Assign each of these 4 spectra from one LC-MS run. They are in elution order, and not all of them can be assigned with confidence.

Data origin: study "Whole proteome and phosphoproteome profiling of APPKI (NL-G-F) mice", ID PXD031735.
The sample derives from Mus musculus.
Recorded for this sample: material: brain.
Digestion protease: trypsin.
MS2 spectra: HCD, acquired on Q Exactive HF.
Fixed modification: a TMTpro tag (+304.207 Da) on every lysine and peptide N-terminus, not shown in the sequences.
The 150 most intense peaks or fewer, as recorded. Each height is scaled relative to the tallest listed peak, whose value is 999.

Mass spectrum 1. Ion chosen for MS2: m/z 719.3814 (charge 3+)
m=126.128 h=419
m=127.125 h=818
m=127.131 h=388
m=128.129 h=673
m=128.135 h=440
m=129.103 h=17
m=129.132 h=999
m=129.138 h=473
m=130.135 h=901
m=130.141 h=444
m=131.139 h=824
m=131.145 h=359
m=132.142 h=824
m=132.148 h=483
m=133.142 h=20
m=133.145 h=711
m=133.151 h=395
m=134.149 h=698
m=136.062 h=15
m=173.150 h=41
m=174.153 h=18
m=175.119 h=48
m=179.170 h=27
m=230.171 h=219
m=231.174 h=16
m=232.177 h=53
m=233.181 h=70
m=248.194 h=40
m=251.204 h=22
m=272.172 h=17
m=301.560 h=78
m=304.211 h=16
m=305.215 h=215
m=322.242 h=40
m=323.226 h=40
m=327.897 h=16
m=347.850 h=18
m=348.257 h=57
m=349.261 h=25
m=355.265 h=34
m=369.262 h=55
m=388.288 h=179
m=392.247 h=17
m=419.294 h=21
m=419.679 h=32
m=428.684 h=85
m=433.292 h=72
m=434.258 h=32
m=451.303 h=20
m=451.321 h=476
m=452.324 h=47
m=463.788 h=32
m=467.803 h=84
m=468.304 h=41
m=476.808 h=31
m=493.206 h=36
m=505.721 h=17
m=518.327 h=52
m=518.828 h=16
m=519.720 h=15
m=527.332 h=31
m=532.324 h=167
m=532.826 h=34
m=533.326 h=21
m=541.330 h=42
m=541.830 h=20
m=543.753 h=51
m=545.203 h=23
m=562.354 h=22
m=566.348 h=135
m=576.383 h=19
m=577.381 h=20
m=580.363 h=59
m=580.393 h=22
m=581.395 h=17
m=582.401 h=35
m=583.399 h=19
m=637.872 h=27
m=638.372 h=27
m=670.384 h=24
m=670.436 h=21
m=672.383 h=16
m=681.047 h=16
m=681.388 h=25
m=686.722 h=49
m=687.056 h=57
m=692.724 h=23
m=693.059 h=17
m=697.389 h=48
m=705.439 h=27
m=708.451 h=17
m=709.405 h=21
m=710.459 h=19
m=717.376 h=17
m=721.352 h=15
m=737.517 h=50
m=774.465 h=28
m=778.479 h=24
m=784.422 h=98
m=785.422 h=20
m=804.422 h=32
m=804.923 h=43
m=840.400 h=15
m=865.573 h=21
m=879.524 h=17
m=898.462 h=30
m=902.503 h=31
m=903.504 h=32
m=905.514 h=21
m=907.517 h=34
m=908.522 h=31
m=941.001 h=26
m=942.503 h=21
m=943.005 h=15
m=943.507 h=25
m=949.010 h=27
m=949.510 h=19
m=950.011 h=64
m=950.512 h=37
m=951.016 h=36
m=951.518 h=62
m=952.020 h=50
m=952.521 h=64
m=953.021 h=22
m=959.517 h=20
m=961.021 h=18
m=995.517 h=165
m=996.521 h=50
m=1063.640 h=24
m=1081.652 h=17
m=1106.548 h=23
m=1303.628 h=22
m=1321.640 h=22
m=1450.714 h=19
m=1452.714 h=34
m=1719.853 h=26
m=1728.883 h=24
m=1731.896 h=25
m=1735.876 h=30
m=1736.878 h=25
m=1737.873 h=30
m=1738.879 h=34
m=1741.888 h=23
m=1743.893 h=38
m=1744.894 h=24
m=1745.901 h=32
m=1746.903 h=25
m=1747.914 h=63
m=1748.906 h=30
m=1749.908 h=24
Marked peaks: 451.321 (y1+ +K), 566.348 (y2+ +D), 697.389 (y3+ +M), 784.422 (y4+ +S), 898.462 (y5+ +N), 995.517 (y6+ +P), 737.517 (b1+ +K), 369.262 (b1++), 865.573 (b2+ +Q), 433.292 (b2++), 1106.548 (y7-H2O+), 1321.640 (y9-H3PO4+), 467.803 (b3-H3PO4++), 1063.640 (b4-H3PO4+), 532.324 (b4-H3PO4++), 637.872 (b6-H3PO4++), 681.388 (b7-H3PO4++), 804.422 (b9-H3PO4++), 686.722 (p-H3PO4+++), 545.203 (internal PNSMD), 305.215 (cleaved tag), 126.128 (reporter), 127.125 (reporter), 127.131 (reporter), 128.129 (reporter), 128.135 (reporter), 129.132 (reporter), 129.138 (reporter), 130.135 (reporter), 130.141 (reporter), 131.139 (reporter), 131.145 (reporter), 132.142 (reporter), 132.148 (reporter), 133.142 (reporter), 133.145 (reporter), 133.151 (reporter), 134.149 (reporter), 452.324 (y1+ isotope), 468.304 (b3-H3PO4++ isotope), 532.826 (b4-H3PO4++ isotope), 533.326 (b4-H3PO4++ 2nd isotope), 638.372 (b6-H3PO4++ isotope), 687.056 (p-H3PO4+++ isotope), 785.422 (y4+ isotope), 804.923 (b9-H3PO4++ isotope), 996.521 (y6+ isotope)
Proposed peptides:
#1 KQS(ph)EPNSMDK (very strong, 99%)
Explained intensity: 78%

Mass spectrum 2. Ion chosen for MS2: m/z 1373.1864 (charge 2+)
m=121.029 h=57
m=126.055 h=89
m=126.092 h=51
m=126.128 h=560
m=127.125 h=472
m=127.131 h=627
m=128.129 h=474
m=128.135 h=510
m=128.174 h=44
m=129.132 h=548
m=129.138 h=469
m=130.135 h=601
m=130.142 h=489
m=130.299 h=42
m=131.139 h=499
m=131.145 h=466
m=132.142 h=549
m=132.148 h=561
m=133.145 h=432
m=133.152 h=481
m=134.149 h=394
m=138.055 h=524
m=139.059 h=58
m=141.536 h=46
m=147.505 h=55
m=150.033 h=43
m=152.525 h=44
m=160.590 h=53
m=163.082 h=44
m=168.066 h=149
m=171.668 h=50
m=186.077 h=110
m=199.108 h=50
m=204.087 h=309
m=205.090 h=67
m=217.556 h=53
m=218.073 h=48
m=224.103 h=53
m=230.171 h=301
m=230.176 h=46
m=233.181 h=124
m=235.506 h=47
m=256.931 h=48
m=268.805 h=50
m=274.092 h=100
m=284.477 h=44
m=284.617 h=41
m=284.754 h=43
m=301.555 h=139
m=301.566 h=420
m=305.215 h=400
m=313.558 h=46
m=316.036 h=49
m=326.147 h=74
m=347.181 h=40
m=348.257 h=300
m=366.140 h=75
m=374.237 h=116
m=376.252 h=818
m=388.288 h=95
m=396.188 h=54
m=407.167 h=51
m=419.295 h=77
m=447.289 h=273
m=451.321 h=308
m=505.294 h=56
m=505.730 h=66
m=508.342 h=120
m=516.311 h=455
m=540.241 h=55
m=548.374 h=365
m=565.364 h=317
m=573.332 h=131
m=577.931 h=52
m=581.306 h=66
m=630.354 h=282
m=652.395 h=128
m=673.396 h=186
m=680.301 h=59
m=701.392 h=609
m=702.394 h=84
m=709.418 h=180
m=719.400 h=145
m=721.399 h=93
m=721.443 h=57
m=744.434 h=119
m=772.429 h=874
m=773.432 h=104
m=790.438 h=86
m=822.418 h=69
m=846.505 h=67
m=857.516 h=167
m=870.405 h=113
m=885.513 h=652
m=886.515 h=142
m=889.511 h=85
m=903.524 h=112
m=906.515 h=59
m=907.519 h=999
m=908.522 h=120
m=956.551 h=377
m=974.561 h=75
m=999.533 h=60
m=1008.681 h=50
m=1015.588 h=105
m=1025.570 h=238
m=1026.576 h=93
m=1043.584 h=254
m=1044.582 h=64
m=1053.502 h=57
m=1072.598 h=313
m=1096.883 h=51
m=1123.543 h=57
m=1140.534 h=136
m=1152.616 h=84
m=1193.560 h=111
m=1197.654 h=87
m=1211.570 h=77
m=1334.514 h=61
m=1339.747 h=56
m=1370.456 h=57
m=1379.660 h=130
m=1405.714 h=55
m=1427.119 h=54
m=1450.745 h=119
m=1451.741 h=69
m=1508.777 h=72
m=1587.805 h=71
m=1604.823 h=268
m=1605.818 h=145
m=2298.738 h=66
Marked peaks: 451.321 (y1+ +K), 508.342 (y2+ +G), 565.364 (y3+ +G), 652.395 (y4+ +S), 709.418 (y5+ +G), 907.519 (y7+ +PT), 1152.616 (y10+ +SGT), 1450.745 (y14+), 1604.823 (y16+ +PG), 376.252 (b1+ +A), 447.289 (b2+ +A), 870.405 (b7+), 889.511 (y7-H2O+), 1587.805 (y16-NH3+), 516.311 (b3-H3PO4+), 573.332 (b4-H3PO4+), 630.354 (b5-H3PO4+), 701.392 (b6-H3PO4+), 772.429 (b7-H3PO4+), 885.513 (b8-H3PO4+), 956.551 (b9-H3PO4+), 1043.584 (b10-H3PO4+), 1123.543 (b10-H2O+), 1197.654 (b12-H3PO4+), 348.257 (a1+), 419.295 (a2+), 199.108 (internal TP), 396.188 (internal PGPGS), 305.215 (cleaved tag), 126.128 (reporter), 127.125 (reporter), 127.131 (reporter), 128.129 (reporter), 128.135 (reporter), 129.132 (reporter), 129.138 (reporter), 130.135 (reporter), 130.142 (reporter), 131.139 (reporter), 131.145 (reporter), 132.142 (reporter), 132.148 (reporter), 133.145 (reporter), 133.152 (reporter), 134.149 (reporter), 702.394 (b6-H3PO4+ isotope), 773.432 (b7-H3PO4+ isotope), 886.515 (b8-H3PO4+ isotope), 908.522 (y7+ isotope), 1044.582 (b10-H3PO4+ isotope), 1451.741 (y14+ isotope), 1605.818 (y16+ isotope)
Proposed peptides:
#1 AAS(ph)GGAALASPGPGSGSGTPTGSGGK (very strong, 99%)
Explained intensity: 69%

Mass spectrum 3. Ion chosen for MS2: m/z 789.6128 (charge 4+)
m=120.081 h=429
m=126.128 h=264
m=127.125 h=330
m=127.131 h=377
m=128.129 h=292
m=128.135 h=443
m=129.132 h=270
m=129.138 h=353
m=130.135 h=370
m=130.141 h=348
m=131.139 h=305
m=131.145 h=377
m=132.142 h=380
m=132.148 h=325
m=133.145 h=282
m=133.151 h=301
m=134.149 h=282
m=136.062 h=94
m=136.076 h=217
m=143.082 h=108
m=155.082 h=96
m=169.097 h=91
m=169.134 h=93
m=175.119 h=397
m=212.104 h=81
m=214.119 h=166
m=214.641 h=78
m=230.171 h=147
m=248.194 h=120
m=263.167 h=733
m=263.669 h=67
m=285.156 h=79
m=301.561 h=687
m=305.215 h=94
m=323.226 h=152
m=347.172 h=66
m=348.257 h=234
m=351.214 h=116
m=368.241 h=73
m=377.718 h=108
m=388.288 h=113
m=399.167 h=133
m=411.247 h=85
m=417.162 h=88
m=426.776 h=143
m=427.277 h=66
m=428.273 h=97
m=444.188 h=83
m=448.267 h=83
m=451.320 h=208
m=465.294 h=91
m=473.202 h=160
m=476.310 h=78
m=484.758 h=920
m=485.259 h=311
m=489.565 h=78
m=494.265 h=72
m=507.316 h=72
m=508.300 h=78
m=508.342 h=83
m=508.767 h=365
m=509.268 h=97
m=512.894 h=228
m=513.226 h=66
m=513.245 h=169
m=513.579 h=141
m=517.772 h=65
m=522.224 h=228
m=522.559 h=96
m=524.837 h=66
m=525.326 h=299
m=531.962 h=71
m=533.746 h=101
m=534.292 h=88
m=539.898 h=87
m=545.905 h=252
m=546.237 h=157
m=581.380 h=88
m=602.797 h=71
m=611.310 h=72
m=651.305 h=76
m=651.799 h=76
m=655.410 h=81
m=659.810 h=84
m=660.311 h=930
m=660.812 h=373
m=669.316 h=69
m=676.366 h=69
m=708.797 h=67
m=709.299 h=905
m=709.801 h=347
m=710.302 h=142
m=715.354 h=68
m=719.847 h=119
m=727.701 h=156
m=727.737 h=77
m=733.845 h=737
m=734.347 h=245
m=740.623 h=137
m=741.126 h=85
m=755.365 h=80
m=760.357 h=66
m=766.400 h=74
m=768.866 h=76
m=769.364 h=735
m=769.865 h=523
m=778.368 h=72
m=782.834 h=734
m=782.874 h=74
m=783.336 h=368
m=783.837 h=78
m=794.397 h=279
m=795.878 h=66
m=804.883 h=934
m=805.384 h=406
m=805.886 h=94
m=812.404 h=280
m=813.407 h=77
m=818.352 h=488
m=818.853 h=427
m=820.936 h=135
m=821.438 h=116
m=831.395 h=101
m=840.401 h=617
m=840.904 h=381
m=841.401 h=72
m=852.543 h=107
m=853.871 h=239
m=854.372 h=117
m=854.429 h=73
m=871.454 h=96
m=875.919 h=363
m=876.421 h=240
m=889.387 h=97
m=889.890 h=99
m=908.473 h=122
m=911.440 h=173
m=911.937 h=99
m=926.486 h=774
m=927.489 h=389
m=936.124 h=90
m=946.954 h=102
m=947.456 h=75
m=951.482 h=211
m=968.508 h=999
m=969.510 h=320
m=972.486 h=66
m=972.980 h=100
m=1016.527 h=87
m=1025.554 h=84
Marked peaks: 175.119 (y1+ +R), 428.273 (y3+ +PR), 214.641 (y3++), 525.326 (y4+ +P), 263.167 (y4++), 533.746 (y9++), 709.299 (b9++), 473.202 (b9+++), 782.834 (b10++ +F), 522.224 (b10+++), 818.352 (b11++ +A), 545.905 (b11+++), 853.871 (b12++ +A), 889.387 (b13++ +A), 411.247 (y3-NH3+), 507.316 (y4-H2O+), 508.300 (y4-NH3+), 871.454 (y8-H3PO4+), 968.508 (y9-H3PO4+), 484.758 (y9-H3PO4++), 534.292 (y10-H3PO4++), 676.366 (y14-H3PO4++), 820.936 (y17-H3PO4++), 972.486 (y20-H3PO4++), 377.718 (b4-H3PO4++), 1016.527 (b6-H3PO4+), 508.767 (b6-H3PO4++), 602.797 (b8-H3PO4++), 660.311 (b9-H3PO4++), 733.845 (b10-H3PO4++), 769.364 (b11-H3PO4++), 804.883 (b12-H3PO4++), 840.401 (b13-H3PO4++), 875.919 (b14-H3PO4++), 911.440 (b15-H3PO4++), 946.954 (b16-H3PO4++), 143.082 (internal AA), 155.082 (internal PG), 212.104 (internal PGG), 214.119 (internal AAA), 285.156 (internal AAAA), 351.214 (internal PPR), 120.081 (imm F), 136.076 (imm Y), 305.215 (cleaved tag), 126.128 (reporter), 127.125 (reporter), 127.131 (reporter), 128.129 (reporter), 128.135 (reporter), 129.132 (reporter), 129.138 (reporter), 130.135 (reporter), 130.141 (reporter), 131.139 (reporter), 131.145 (reporter), 132.142 (reporter), 132.148 (reporter), 133.145 (reporter), 133.151 (reporter), 134.149 (reporter), 263.669 (y4++ isotope), 485.259 (y9-H3PO4++ isotope), 509.268 (b6-H3PO4++ isotope), 522.559 (b10+++ isotope), 546.237 (b11+++ isotope), 660.812 (b9-H3PO4++ isotope), 709.801 (b9++ isotope), 710.302 (b9++ 2nd isotope), 734.347 (b10-H3PO4++ isotope), 769.865 (b11-H3PO4++ isotope), 783.336 (b10++ isotope), 783.837 (b10++ 2nd isotope), 805.384 (b12-H3PO4++ isotope), 805.886 (b12-H3PO4++ 2nd isotope), 818.853 (b11++ isotope), 821.438 (y17-H3PO4++ isotope), 840.904 (b13-H3PO4++ isotope), 841.401 (b13-H3PO4++ 2nd isotope), 854.372 (b12++ isotope), 876.421 (b14-H3PO4++ isotope), 889.890 (b13++ isotope), 911.937 (b15-H3PO4++ isotope), 947.456 (b16-H3PO4++ isotope), 969.510 (y9-H3PO4+ isotope), 972.980 (y20-H3PO4++ isotope)
Proposed peptides:
#1 RS(ph)HSFDMGDFAAAAAAVPGGYS(ph)PPRR (weak, 55%)
#2 RSHS(ph)FDMGDFAAAAAAVPGGYS(ph)PPRR (weak, 45%)

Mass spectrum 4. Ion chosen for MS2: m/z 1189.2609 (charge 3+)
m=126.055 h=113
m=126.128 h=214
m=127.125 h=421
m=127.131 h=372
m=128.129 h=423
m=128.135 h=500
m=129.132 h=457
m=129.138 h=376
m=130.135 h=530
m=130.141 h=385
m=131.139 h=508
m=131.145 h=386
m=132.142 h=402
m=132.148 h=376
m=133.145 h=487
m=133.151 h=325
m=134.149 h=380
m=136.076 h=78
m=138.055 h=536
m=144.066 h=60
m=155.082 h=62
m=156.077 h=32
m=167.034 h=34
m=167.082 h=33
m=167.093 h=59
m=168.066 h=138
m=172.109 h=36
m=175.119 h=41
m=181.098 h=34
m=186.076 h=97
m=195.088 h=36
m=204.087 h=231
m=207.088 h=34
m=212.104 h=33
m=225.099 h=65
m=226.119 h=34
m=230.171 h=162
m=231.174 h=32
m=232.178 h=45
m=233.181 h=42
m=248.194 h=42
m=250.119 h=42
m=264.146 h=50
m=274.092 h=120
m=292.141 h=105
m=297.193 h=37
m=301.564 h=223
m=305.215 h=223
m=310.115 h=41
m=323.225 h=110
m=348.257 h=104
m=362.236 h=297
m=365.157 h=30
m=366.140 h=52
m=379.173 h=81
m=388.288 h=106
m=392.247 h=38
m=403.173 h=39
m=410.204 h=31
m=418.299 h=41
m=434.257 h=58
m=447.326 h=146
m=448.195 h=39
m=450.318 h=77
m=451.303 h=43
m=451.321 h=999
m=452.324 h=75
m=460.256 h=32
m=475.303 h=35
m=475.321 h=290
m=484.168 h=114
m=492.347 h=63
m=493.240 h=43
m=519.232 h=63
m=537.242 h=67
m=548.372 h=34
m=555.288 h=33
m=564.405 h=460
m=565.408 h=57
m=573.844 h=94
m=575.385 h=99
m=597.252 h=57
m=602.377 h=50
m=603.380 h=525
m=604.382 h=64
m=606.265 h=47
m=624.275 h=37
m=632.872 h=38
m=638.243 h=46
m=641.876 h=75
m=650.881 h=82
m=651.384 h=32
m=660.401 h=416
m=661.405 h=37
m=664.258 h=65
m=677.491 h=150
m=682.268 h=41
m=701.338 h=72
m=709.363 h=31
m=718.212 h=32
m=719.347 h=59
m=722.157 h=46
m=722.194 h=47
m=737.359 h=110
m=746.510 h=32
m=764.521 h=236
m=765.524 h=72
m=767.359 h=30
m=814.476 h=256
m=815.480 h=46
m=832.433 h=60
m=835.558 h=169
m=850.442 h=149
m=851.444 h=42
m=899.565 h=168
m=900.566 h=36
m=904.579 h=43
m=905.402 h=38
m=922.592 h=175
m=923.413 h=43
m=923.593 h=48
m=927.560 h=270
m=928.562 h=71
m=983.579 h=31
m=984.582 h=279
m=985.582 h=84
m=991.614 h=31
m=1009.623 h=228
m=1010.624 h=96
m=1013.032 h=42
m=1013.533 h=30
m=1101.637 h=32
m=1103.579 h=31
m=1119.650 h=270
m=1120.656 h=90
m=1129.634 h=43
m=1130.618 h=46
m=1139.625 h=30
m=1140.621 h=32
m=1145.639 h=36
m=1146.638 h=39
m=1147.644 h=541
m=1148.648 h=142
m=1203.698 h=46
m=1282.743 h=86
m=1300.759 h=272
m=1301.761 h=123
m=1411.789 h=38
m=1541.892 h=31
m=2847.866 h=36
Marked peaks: 451.321 (y1+ +K), 564.405 (y2+ +I), 677.491 (y3+ +L), 764.521 (y4+ +S), 835.558 (y5+ +A), 922.592 (y6+ +S), 1009.623 (y7+ +S), 573.844 (y8++ +H), 1203.698 (y9+ +G), 1300.759 (y10+ +P), 650.881 (y10++), 1541.892 (y12+ +LQ), 362.236 (b1+ +G), 475.321 (b2+ +L), 603.380 (b3+ +Q), 660.401 (b4+ +G), 814.476 (b6+ +PG), 927.560 (b7+ +L), 984.582 (b8+ +G), 1147.644 (b9+ +Y), 746.510 (y4-H2O+), 904.579 (y6-H2O+), 991.614 (y7-H2O+), 1282.743 (y10-H2O+), 641.876 (y10-H2O++), 1411.789 (y11-NH3+), 1129.634 (b9-H2O+), 1130.618 (b9-NH3+), 447.326 (a2+), 575.385 (a3+), 899.565 (a7+), 1119.650 (a9+), 155.082 (internal GP), 167.093 (internal GH-CO), 195.088 (internal GH), 207.088 (internal HS-H2O), 212.104 (internal GPG), 225.099 (internal HS), 226.119 (internal QP), 292.141 (internal PGH), 379.173 (internal PGHS), 537.242 (internal PGHSSA), 136.076 (imm Y), 305.215 (cleaved tag), 126.128 (reporter), 127.125 (reporter), 127.131 (reporter), 128.129 (reporter), 128.135 (reporter), 129.132 (reporter), 129.138 (reporter), 130.135 (reporter), 130.141 (reporter), 131.139 (reporter), 131.145 (reporter), 132.142 (reporter), 132.148 (reporter), 133.145 (reporter), 133.151 (reporter), 134.149 (reporter), 452.324 (y1+ isotope), 565.408 (y2+ isotope), 604.382 (b3+ isotope), 651.384 (y10++ isotope), 661.405 (b4+ isotope), 765.524 (y4+ isotope), 815.480 (b6+ isotope), 900.566 (a7+ isotope), 923.593 (y6+ isotope), 928.562 (b7+ isotope), 985.582 (b8+ isotope), 1010.624 (y7+ isotope), 1120.656 (a9+ isotope), 1148.648 (b9+ isotope), 1301.761 (y10+ isotope)
Proposed peptides:
#1 GLQGPGLGYPTS(ph)S(ph)TEDLQPGHSSASLIK (very weak, 25%)
#2 GLQGPGLGYPT(ph)S(ph)STEDLQPGHSSASLIK (very weak, 20%)
#3 GLQGPGLGYPT(ph)SS(ph)TEDLQPGHSSASLIK (very weak, 20%)
#4 GLQGPGLGYPTS(ph)ST(ph)EDLQPGHSSASLIK (very weak, 10%)